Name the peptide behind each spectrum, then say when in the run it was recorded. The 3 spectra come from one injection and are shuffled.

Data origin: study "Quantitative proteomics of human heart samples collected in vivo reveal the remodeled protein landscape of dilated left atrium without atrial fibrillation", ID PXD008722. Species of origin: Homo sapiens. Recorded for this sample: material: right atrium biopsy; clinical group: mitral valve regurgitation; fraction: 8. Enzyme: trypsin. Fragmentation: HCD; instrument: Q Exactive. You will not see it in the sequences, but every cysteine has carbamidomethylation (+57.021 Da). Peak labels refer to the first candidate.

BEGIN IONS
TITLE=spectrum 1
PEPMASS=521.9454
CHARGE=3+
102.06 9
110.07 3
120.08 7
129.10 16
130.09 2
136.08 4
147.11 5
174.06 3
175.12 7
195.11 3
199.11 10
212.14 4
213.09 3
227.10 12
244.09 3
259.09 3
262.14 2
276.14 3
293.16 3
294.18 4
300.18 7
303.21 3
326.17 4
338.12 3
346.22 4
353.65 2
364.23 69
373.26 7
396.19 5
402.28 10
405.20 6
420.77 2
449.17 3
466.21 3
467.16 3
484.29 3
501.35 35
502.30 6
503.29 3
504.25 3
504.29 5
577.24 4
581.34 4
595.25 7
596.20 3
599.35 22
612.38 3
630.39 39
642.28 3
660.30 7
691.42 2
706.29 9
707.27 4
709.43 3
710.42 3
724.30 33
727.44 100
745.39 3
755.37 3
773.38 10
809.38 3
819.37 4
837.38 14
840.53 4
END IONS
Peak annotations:
- y1, 147.11
- y2, 303.21
- y3, 402.28
- y4, 501.35
- y5, 630.39
- y6, 727.44
- y6^2+, 364.23
- y7, 840.53
- y7^2+, 420.77
- b2, 276.14
- b3, 466.21
- b4, 595.25
- b5, 724.30
- b6, 837.38
- y1-H2O, 129.10
- y1-NH3, 130.09
- y5-H2O, 612.38
- y6-H2O, 709.43
- y6-NH3, 710.42
- b2-CH4SO, 212.14
- b4-H2O, 577.24
- b5-CH4SO, 660.30
- b5-H2O, 706.29
- b5-NH3, 707.27
- b5-H2O^2+, 353.65
- b6-CH4SO, 773.38
- b6-H2O, 819.37
- a6, 809.38
- internal-PE-CO, 199.11
- internal-PE, 227.10
- internal-EE, 259.09
- internal-PEV, 326.17
- internal-M(ox)W(kyn), 338.12
- internal-W(kyn)EE, 449.17
- internal-M(ox)W(kyn)E, 467.16
- internal-EVVR, 484.29
- internal-PEVVR, 581.34
- internal-M(ox)W(kyn)EE, 596.20
- imm. E, 102.06
Peptide call: KM(ox)W(kyn)EELPEVVRK (probable)
Eluted at 26.1 min

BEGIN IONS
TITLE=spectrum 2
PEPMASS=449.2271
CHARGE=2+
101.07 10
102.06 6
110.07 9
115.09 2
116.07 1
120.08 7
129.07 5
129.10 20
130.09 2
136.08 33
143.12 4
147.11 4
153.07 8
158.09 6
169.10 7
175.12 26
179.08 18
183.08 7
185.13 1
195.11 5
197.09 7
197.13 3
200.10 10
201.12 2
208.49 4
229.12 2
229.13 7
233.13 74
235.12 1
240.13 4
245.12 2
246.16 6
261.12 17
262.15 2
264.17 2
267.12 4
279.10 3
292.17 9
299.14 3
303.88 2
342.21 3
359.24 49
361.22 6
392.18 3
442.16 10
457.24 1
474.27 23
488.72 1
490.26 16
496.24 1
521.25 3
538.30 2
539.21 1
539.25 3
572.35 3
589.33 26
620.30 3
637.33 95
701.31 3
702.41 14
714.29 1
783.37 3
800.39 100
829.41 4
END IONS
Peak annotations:
- y1, 175.12
- y2, 246.16
- y3, 359.24
- y4, 474.27
- y5, 637.33
- y6, 800.39
- b2, 261.12
- b4, 539.21
- y1-NH3, 158.09
- y2-NH3, 229.13
- y3-NH3, 342.21
- y4-NH3, 457.24
- y5-NH3, 620.30
- y6-NH3, 783.37
- a2, 233.13
- internal-IA, 185.13
- internal-DI-CO, 201.12
- internal-DI, 229.12
- internal-YD, 279.10
- internal-YDI, 392.18
- internal-YYD, 442.16
- imm. Y, 136.08
Peptide call: PYYDIAR (confident)
Eluted at 23.0 min

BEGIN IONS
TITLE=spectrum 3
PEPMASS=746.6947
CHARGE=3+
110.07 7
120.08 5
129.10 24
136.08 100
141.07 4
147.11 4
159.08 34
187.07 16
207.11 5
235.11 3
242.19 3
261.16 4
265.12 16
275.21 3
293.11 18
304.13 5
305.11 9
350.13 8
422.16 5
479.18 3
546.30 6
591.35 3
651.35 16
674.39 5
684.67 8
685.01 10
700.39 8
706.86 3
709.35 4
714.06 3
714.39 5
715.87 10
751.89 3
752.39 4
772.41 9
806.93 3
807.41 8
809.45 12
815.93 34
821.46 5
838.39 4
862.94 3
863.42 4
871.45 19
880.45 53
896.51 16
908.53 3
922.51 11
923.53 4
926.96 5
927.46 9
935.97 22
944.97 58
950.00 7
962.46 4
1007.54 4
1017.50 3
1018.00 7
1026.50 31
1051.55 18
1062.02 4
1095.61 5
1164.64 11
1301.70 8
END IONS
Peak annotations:
- y1, 147.11
- y2, 261.16
- y4, 546.30
- y5, 674.39
- y6, 821.46
- y7, 922.51
- y8, 1051.55
- y9, 1164.64
- y10, 1301.70
- y10^2+, 651.35
- y11^2+, 715.87
- y12^2+, 772.41
- y13^2+, 815.93
- y14^2+, 880.45
- y15^2+, 944.97
- y16^2+, 1026.50
- y16^3+, 684.67
- y17^2+, 1062.02
- b2, 187.07
- b3, 350.13
- b4, 479.18
- y1-H2O, 129.10
- y11-H2O^2+, 706.86
- y13-H2O^2+, 806.93
- y13-NH3^2+, 807.41
- y14-H2O^2+, 871.45
- y15-H2O^2+, 935.97
- y16-H2O^2+, 1017.50
- y16-NH3^2+, 1018.00
- a2, 159.08
- internal-AY-CO, 207.11
- internal-AY, 235.11
- internal-YE-CO, 265.12
- internal-YE, 293.11
- internal-YEE, 422.16
- imm. H, 110.07
- imm. F, 120.08
- imm. Y, 136.08
- y16^3+ M+1, 685.01
Peptide call: N(deam)AYEESLEHLETFKRENK (confident)
Eluted at 39.2 min